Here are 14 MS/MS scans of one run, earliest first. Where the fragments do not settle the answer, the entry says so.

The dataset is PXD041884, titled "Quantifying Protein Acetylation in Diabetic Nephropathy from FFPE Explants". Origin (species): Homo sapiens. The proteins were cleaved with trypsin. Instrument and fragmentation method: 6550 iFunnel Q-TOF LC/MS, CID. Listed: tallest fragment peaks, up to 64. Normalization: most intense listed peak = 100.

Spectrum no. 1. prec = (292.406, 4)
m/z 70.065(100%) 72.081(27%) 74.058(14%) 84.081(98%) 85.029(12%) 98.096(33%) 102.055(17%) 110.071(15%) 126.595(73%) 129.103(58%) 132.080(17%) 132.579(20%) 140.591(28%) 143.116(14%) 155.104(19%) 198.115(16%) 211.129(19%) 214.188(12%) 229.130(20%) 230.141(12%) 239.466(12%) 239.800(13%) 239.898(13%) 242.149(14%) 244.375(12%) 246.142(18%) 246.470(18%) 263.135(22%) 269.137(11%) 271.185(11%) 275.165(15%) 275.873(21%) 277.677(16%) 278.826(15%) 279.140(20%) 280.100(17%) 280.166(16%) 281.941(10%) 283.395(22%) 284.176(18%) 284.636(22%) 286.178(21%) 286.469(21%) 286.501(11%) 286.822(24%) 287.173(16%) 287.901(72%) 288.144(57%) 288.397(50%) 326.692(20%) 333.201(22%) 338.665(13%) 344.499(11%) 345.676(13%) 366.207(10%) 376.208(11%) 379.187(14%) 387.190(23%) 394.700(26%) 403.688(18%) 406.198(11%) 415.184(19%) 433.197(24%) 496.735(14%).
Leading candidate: not identified

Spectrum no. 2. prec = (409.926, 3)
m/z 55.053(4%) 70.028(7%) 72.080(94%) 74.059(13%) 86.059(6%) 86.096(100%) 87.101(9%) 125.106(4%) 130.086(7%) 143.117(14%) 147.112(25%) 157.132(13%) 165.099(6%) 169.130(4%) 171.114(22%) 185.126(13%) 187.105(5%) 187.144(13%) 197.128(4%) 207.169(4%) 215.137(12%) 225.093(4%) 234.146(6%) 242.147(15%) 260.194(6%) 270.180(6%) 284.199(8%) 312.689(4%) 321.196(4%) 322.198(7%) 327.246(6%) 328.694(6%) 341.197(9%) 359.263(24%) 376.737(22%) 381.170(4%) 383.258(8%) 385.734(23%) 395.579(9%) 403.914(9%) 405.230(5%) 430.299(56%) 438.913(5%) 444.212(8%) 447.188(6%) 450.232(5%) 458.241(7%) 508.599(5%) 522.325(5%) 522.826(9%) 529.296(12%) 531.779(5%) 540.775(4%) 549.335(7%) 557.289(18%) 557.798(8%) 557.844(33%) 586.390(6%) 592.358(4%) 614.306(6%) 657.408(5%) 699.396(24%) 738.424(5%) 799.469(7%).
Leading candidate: LAK[+14.0157]LSDGVAVLK - 70%; else LAKLSD[+14.0157]GVAVLK - 15%
Positional isomers that this scan does not fully resolve.
Matched peaks for the leading candidate:
72.080 imm(V)
74.059 y1^2
86.096 imm(L/I)
87.101 imm(L/I) iso1
130.086 y1-NH3
143.117 VA-CO internal
147.112 y1
157.132 a2
171.114 VA internal
185.126 b2
260.194 y2
270.180 VAV internal
312.689 b6-H2O^2
341.197 b7-H2O^2
359.263 y3
403.914 p-H2O^3
430.299 y4
522.325 y10^2
549.335 y11-NH3^2
557.844 y11^2
586.390 y6
699.396 b7

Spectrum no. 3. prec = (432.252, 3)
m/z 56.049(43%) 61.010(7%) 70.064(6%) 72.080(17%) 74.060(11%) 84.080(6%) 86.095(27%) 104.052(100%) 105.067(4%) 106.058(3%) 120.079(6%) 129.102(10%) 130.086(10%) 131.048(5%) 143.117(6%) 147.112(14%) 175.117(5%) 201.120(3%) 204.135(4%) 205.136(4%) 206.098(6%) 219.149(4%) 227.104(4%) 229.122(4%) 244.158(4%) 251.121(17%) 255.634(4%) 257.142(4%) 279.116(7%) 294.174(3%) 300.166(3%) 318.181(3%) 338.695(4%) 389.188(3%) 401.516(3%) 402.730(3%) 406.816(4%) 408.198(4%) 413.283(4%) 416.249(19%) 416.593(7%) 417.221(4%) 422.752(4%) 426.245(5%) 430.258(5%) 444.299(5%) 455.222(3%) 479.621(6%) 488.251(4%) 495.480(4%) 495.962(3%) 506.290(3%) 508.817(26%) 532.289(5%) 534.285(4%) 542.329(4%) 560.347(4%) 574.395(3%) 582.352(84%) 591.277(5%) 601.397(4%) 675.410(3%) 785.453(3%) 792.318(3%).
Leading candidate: unassigned

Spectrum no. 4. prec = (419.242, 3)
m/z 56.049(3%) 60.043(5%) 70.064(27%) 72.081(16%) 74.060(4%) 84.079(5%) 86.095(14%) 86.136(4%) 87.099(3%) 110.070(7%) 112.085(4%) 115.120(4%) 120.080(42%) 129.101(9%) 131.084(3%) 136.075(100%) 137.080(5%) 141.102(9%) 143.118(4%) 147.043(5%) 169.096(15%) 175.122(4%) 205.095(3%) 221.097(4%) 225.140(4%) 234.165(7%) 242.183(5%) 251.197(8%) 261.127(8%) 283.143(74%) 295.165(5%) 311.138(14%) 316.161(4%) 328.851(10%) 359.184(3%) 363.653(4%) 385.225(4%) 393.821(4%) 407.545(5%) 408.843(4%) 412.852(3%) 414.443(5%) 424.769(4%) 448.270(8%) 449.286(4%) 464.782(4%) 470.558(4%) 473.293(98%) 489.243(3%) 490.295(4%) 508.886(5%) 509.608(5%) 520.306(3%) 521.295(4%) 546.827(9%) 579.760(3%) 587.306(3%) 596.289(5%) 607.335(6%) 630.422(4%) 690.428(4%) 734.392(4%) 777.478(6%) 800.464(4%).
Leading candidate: YFPAFEK[+14.0157]VLK - 70%; else YFPAFE[+14.0157]KVLK - 10%; else YFPAFEKVLK[+14.0157] - 5%
Positional isomers that this scan does not fully resolve.
Matched peaks for the leading candidate:
70.064 imm(P)
72.081 imm(V)
74.060 y1^2
86.095 imm(L/I)
87.099 imm(L/I) iso1
120.080 imm(F)
129.101 y1-H2O
136.075 imm(Y)
137.080 imm(Y) iso1
141.102 PA-CO internal
169.096 PA internal
283.143 a2
311.138 b2
424.769 y7^2
464.782 y8-NH3^2
473.293 y8^2
546.827 y9^2
630.422 y5
777.478 y6

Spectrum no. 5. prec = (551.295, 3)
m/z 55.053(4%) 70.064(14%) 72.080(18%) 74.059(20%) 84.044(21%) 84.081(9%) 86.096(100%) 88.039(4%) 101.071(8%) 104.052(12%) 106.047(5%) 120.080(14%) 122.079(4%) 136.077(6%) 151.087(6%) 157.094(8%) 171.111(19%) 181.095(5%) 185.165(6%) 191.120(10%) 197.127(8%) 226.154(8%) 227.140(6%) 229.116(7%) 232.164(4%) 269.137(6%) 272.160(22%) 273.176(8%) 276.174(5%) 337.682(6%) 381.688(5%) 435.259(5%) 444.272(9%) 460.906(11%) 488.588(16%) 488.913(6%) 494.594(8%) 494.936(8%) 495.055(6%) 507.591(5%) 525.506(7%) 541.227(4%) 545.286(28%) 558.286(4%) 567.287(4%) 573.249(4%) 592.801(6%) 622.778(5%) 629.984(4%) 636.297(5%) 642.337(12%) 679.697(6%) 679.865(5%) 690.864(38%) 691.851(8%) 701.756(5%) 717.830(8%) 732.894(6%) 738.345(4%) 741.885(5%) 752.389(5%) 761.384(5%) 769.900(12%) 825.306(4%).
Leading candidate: no reliable match

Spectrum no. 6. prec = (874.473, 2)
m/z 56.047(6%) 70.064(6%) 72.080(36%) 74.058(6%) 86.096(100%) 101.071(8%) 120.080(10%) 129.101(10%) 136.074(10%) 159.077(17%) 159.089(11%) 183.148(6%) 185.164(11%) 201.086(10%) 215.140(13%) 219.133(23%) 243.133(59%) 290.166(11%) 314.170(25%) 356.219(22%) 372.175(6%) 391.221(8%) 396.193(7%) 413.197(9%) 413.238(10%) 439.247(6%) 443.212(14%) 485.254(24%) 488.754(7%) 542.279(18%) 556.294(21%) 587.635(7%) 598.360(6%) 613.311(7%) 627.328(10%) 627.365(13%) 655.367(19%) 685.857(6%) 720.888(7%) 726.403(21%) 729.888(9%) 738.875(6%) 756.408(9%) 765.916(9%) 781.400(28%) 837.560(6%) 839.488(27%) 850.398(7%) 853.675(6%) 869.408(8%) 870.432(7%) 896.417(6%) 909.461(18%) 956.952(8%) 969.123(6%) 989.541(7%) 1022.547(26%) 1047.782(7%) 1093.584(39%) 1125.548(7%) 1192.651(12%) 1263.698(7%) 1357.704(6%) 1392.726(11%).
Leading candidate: unknown

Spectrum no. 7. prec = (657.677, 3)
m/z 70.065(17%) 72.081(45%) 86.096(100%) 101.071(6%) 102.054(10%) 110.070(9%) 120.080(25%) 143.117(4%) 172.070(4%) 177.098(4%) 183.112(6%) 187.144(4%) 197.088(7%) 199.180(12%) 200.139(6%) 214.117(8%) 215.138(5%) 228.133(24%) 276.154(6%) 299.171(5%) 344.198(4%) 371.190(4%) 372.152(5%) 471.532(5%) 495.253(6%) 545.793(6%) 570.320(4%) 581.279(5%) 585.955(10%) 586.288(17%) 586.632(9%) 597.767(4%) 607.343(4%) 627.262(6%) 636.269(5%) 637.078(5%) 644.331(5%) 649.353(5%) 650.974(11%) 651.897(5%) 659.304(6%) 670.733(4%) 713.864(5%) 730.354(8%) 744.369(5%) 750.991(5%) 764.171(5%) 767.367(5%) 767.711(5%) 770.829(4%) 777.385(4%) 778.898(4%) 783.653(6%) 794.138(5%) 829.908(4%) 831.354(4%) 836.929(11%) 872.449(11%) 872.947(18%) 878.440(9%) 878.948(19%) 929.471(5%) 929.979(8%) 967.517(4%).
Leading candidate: LNAGEIVIGDGGFVFALEK and a sodium ion in place of a proton (+21.982 Da), position not fixed by the fragments - 40%
Matched peaks:
72.081 imm(V)
86.096 imm(L/I)
102.054 imm(E)
120.080 imm(F)
200.139 a2
228.133 b2
276.154 y2
299.171 b3
371.190 AGEI internal
372.152 NAGE internal
581.279 y11^2
607.343 y5
836.929 y16^2
872.449 y17^2
872.947 y17^2 iso1
929.471 y18^2
929.979 y18^2 iso1
967.517 y9

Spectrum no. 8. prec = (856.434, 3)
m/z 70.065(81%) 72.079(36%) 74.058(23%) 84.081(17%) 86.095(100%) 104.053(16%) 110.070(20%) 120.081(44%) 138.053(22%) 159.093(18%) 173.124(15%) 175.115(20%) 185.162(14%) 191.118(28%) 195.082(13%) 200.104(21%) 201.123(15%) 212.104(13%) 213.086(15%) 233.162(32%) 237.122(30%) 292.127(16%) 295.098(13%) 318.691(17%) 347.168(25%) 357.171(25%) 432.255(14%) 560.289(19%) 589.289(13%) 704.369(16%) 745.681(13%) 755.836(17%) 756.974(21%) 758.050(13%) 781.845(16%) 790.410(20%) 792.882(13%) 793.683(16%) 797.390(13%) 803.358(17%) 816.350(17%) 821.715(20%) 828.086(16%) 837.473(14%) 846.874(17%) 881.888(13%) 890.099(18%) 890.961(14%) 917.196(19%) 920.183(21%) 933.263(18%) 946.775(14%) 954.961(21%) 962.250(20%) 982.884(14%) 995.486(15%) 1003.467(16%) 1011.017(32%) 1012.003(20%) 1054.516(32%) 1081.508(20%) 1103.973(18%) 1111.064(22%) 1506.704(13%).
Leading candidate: M[+15.9949]NVALQELGAGSNMVEYKRATLR - 20%; else GAAFLSITTIYAETGSGFVVPSASAK, carrying a sodium ion in place of a proton (+21.982 Da) at an undetermined site - 15%
Another sequence also explains some of the peaks.
Matched peaks for the leading candidate:
72.079 imm(V)
84.081 imm(K-NH3)
86.095 imm(L/I)
104.053 imm(M)
1012.003 y18^2
1054.516 b19^2
1081.508 b20-NH3^2

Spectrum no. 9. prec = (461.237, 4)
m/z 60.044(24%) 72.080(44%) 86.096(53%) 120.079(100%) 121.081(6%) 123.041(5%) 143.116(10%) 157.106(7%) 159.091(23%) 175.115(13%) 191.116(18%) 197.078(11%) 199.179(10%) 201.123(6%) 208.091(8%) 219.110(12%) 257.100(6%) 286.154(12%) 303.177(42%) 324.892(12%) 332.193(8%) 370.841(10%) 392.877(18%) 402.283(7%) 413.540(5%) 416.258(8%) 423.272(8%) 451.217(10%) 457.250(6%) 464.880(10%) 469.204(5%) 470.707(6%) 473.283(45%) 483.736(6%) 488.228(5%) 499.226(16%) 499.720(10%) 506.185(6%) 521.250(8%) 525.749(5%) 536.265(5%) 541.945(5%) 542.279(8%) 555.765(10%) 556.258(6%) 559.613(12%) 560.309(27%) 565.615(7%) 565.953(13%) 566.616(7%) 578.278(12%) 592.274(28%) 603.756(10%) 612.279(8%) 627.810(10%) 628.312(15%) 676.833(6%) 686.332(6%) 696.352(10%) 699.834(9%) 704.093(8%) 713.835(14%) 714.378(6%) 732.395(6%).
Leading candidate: FALITWIGENVSGLQR + a calcium ion in place of two protons (+37.947 Da) (site open) - 90%
Matched peaks:
60.044 imm(S)
72.080 imm(V)
86.096 imm(L/I)
120.079 imm(F)
121.081 imm(F) iso1
157.106 y1-H2O
159.091 imm(W)
175.115 y1
191.116 a2
219.110 b2
286.154 y2-NH3
303.177 y2
332.193 b3
416.258 y3
470.707 y8^2
473.283 y4
499.226 y9^2
555.765 y10^2
560.309 y5
714.378 b6-H2O
732.395 b6

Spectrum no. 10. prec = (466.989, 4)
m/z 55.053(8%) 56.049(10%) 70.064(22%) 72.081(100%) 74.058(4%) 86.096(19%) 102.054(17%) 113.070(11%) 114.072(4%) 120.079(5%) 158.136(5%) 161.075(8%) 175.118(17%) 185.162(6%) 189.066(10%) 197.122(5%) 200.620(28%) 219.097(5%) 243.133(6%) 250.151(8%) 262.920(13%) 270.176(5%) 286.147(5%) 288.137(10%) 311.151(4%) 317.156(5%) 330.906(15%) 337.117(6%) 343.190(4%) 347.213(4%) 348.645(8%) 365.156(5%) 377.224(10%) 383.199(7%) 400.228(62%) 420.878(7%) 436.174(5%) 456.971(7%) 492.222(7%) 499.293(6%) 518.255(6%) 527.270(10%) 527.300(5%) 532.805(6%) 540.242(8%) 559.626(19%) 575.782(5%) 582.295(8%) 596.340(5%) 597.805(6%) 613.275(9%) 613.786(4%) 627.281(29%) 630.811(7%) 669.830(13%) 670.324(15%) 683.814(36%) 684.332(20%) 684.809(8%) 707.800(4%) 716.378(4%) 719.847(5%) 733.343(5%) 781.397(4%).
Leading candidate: GMVFGIPDGVLELVPQR, carrying a calcium ion in place of two protons (+37.947 Da) at an undetermined site - 90%
Matched peaks:
70.064 imm(P)
72.081 imm(V)
86.096 imm(L/I)
102.054 imm(E)
120.079 imm(F)
161.075 a2
175.118 y1
189.066 b2
200.620 y3^2
243.133 LE internal
250.151 y4^2
286.147 y2-NH3
288.137 b3
383.199 y3-NH3
400.228 y3
492.222 b5
499.293 y4
582.295 y10^2
630.811 y11^2

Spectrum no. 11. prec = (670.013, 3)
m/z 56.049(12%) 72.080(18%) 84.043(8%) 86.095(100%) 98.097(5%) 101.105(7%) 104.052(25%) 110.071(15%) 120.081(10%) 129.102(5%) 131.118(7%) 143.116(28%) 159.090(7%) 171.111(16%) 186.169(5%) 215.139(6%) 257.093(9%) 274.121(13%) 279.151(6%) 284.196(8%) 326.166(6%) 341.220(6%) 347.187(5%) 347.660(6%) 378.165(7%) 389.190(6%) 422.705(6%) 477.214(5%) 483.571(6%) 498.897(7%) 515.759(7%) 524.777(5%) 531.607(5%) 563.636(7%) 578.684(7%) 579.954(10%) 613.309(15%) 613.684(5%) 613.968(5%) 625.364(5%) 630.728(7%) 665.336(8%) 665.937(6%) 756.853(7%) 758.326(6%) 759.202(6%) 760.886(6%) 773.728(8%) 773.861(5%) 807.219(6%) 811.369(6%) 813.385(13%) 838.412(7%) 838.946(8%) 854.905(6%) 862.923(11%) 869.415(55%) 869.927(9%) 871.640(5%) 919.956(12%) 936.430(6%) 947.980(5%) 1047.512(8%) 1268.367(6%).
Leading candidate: no confident match

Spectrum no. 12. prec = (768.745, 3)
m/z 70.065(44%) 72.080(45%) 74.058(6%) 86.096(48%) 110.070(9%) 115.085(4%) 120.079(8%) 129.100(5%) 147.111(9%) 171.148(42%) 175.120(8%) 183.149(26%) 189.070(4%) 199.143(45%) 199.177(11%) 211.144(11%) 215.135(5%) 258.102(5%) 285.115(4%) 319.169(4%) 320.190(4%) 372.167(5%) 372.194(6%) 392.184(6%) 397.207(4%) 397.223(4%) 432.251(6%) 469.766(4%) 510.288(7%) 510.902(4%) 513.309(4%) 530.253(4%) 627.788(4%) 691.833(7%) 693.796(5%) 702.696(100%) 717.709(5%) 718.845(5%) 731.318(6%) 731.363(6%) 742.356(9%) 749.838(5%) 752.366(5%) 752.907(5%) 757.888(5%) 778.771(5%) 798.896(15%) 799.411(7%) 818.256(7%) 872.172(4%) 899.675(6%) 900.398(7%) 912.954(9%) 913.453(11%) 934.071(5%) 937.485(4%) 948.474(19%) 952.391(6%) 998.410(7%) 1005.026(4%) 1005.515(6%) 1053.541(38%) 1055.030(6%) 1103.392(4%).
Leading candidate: VVPLADIITPNQFEAELLSGR with a sodium ion in place of a proton (+21.982 Da) (unlocalised) - 90%
Matched peaks:
70.065 imm(P)
72.080 imm(V)
74.058 imm(T)
86.096 imm(L/I)
120.079 imm(F)
171.148 a2
175.120 y1
183.149 PL-CO internal
199.143 b2
211.144 PL internal
319.169 y3
397.207 PLAD internal
432.251 y4
510.288 PLADI internal
691.833 y12^2
702.696 y19^3
742.356 y13^2
798.896 y14^2
912.954 y16^2
913.453 y16^2 iso1
948.474 y17^2
1005.026 y18^2
1053.541 y19^2

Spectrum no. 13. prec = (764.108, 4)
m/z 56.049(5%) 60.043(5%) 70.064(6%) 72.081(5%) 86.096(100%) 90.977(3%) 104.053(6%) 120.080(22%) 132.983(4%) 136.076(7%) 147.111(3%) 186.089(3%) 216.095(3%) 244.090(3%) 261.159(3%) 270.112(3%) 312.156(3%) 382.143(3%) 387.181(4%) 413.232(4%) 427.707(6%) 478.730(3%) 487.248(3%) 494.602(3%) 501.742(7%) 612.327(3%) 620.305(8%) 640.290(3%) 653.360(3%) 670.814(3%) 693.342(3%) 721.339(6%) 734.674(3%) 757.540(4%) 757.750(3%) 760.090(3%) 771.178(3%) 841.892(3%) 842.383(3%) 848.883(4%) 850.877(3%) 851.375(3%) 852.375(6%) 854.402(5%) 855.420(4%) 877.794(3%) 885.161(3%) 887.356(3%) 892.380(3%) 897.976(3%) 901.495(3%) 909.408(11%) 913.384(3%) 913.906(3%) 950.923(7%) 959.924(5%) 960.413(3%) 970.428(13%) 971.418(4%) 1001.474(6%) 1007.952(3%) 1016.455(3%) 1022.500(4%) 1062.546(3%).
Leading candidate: GVFHGIENFINEASYMSILGMTPGFGDK with a sodium ion in place of a proton (+21.982 Da); the site is not settled - 40%
Matched peaks:
60.043 imm(S)
70.064 imm(P)
72.081 imm(V)
86.096 imm(L/I)
104.053 imm(M)
120.080 imm(F)
136.076 imm(Y)
147.111 y1
216.095 EN-CO internal
244.090 EN internal
261.159 FI internal
427.707 b8^2
620.305 y6
721.339 y7
841.892 b15-H2O^2
842.383 b15-NH3^2
850.877 b15^2
851.375 b15^2 iso1
852.375 y8
854.402 b8
892.380 y9-NH3
909.408 y9
913.384 y17^2
950.923 b17-H2O^2
959.924 b17^2
970.428 y18^2
1001.474 b9
1007.952 b18-NH3^2
1016.455 b18^2
1022.500 y10

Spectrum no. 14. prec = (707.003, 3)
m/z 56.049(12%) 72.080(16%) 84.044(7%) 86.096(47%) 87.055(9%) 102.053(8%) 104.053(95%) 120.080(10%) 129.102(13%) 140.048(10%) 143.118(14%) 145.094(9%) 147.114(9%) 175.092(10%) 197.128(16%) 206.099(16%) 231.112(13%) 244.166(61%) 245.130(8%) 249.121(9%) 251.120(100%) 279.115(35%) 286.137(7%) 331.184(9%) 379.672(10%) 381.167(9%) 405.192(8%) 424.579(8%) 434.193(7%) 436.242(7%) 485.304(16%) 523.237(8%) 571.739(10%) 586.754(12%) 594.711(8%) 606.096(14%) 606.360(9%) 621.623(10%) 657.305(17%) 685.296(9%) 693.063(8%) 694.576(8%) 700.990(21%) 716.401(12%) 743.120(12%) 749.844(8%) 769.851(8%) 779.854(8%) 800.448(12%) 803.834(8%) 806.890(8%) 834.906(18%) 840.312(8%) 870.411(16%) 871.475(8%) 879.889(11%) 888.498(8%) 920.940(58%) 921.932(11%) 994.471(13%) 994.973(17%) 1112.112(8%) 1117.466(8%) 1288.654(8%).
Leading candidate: MFTAGIDLMDMASDILQPK plus a sodium ion in place of a proton (+21.982 Da), site not determined - 90%
Matched peaks:
84.044 imm(Q-NH3)
86.096 imm(L/I)
104.053 imm(M)
120.080 imm(F)
129.102 y1-H2O
147.114 y1
231.112 FT-H2O internal
244.166 y2
245.130 LM internal
249.121 FT internal
251.120 a2
279.115 b2
286.137 GID internal
436.242 y8^2
485.304 y4
700.990 p-H2O^3
749.844 y13^2
800.448 y7
834.906 y15^2
870.411 y16^2
871.475 y8
920.940 y17^2
994.471 y18^2
994.973 y18^2 iso1
1117.466 b10